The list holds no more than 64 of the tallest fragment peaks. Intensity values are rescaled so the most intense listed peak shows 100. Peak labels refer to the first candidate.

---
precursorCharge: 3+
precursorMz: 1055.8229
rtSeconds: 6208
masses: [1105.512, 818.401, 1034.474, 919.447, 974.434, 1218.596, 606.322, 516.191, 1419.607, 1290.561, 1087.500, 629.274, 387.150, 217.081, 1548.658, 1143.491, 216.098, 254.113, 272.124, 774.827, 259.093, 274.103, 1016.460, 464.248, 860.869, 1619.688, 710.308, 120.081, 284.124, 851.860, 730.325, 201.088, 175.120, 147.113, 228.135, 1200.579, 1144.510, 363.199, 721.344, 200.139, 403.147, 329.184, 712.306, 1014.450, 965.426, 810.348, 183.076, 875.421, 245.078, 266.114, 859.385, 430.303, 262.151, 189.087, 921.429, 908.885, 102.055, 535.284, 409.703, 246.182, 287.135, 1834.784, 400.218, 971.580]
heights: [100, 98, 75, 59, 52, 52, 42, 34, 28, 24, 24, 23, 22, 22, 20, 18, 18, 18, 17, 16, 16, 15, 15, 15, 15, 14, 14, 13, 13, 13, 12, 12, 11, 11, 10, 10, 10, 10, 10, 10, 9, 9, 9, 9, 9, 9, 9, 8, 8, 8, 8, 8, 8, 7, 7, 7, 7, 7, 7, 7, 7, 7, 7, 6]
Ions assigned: 175.120 y1+ +R; 262.151 y2+ +S; 363.199 y3+ +T; 464.248 y4+ +T; 535.284 y5+ +A; 606.322 y6+ +A; 721.344 y7+ +D; 818.401 y8+ +P; 409.703 y8++; 919.447 y9+ +T; 1034.474 y10+ +D; 1105.512 y11+ +A; 1218.596 y12+ +L; 201.088 b2+ +(+42.01)-AS; 272.124 b3+ +A; 387.150 b4+ +D; 516.191 b5+ +E; 629.274 b6+ +L; 730.325 b7+ +T; 1014.450 b9+ +FH; 1143.491 b10+ +E; 1290.561 b11+ +F; 1419.607 b12+ +E; 710.308 b12++; 1548.658 b13+ +E; 774.827 b13++; 1619.688 b14+ +A; 810.348 b14++; 860.869 b15++ +T; 1834.784 b16+ +N; 974.434 b17++ +L; 1016.460 y10-H2O+; 1087.500 y11-H2O+; 1200.579 y12-H2O+; 183.076 b2-H2O+; 254.113 b3-H2O+; 712.306 b7-H2O+; 859.385 b8-H2O+; 851.860 b15-H2O++; 908.885 b16-H2O++; 965.426 b17-H2O++; 189.087 internal-TS; 200.139 internal-NL-CO; 216.098 internal-TN; 217.081 internal-DT; 228.135 internal-NL; 245.078 internal-DE; 259.093 internal-EE; 274.103 internal-SAD; 284.124 internal-PDA; 287.135 internal-ATN; 329.184 internal-TNL; 400.218 internal-ATNL; 403.147 internal-SADE; 102.055 immonium E; 120.081 immonium F
Putative IDs:
#1 (+42.01)-ASADELTFHEFEEATNLLADTPDAATTSR	0.99
PTMs: acetylation on the N-terminus
Molecular formula: C135H205N35O53
Precursor error: +1.5 ppm
Bond coverage: 26 of 28
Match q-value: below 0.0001
Protein: Protein YIPF2 (YIPF2, Q9BWQ6)
Observed mass: 3164.447 Da
Order not fixed by the main ion series: A1-S2, F8-H9

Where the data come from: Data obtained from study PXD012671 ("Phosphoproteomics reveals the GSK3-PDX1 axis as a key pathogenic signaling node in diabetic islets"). Organisms in this study: Homo sapiens and Mus musculus. The sample was digested using trypsin. Fragmentation by HCD; spectra measured on Q Exactive.